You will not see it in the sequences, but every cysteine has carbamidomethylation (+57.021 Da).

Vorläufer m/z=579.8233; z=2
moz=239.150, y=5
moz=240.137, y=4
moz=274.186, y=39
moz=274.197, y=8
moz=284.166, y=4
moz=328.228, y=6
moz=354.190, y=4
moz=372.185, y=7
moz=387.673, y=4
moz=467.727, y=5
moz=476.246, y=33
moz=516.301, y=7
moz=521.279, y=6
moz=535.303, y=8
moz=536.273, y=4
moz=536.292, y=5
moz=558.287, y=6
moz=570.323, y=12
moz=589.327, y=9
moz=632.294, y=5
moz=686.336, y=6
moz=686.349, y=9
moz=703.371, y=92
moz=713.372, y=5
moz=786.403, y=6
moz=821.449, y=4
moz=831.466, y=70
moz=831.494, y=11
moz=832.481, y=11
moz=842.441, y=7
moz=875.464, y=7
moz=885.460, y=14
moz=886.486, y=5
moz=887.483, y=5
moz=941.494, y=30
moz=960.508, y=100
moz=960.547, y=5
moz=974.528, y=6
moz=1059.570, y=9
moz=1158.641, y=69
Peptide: VVEKNISDVR, probability 99%
Formula: C49H87N15O17
Monoisotopic mass: 1157.6404 Da
Precursor error: -7.2 ppm
Bond coverage: 7 of 9
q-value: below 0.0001
Protein match: NADP-dependent malic enzyme (maeB, P76558)
Location: 180-189
Observed mass: 1157.632 Da
Order taken from the database: S7-D8, V9-R10
Peak assignments: [(960.508, "y8"), (703.371, "y6"), (831.466, "y7"), (1158.641, "precursor"), (274.186, "y2"), (476.246, "y4"), (885.460, "b8"), (570.323, "b5"), (686.349, "y6-NH3"), (589.327, "y5"), (1059.570, "y9"), (372.185, "y3-NH3"), (521.279, "y9-H2O 2+")]

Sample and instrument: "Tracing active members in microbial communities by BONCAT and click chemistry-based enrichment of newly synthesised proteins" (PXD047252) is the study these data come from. Species listed for the study: Saccharomyces cerevisiae and Escherichia coli str. K-12 substr. W3110. Experimental condition: extract: newly synthesised protein eluate (amino acid-blocked streptavidin beads). The protease here was trypsin. Data were collected on Bruker Daltonics timsTOF series.